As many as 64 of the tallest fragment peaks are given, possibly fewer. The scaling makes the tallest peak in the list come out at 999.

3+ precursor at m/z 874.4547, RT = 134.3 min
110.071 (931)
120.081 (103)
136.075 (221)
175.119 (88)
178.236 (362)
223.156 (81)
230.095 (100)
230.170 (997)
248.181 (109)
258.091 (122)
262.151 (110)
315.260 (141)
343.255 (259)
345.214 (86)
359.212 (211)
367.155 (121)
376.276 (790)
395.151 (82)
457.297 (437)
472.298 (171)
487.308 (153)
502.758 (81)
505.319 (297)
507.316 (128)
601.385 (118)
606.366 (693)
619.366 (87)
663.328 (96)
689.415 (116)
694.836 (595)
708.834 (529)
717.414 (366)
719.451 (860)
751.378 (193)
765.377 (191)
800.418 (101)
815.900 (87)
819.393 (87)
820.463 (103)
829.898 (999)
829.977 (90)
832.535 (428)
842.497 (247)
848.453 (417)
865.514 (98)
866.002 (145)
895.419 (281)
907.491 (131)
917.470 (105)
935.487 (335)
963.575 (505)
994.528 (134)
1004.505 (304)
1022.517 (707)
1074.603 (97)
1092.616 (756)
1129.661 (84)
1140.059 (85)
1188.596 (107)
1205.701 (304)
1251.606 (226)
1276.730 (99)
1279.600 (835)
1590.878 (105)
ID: [TMT6plex]-INPYMSSPC[Carbamidomethyl]HIEMILTEK[TMT6plex]
Certainty: 80%
Close rivals: [TMT6plex]-INPYMSSPC[Carbamidomethyl]HLEMILTEK[TMT6plex] 20%
Neutral mass: 2620.342 Da
Peaks accounted for (top candidate): 110.071 H immonium; 136.075 Y immonium; 230.095 int(PC[Carbamidomethyl]-CO); 230.170 tag ion; 258.091 int(PC[Carbamidomethyl]); 315.260 a(1); 343.255 b(1); 376.276 y(1); 395.151 int(PC[Carbamidomethyl]H); 457.297 b(2); 487.308 y(2)-H2O; 505.319 y(2); 606.366 y(3); 689.415 a(4); 708.834 b(10)++; 717.414 b(4); 719.451 y(4); 765.377 b(11)++; 820.463 a(5); 829.898 b(12)++; 832.535 y(5); 848.453 b(5); 895.419 b(13)++; 907.491 a(6); 917.470 b(6)-H2O; 935.487 b(6); 963.575 y(6); 994.528 a(7); 1004.505 b(7)-H2O; 1022.517 b(7); 1074.603 y(7)-H2O; 1092.616 y(7); 1140.059 y(17)++; 1205.701 y(8); 1251.606 a(9); 1279.600 b(9)

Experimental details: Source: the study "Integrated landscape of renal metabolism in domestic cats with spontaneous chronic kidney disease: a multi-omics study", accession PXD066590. Material from Felis catus was analysed. Cleavage enzyme: trypsin. Data acquired on Orbitrap Fusion Lumos.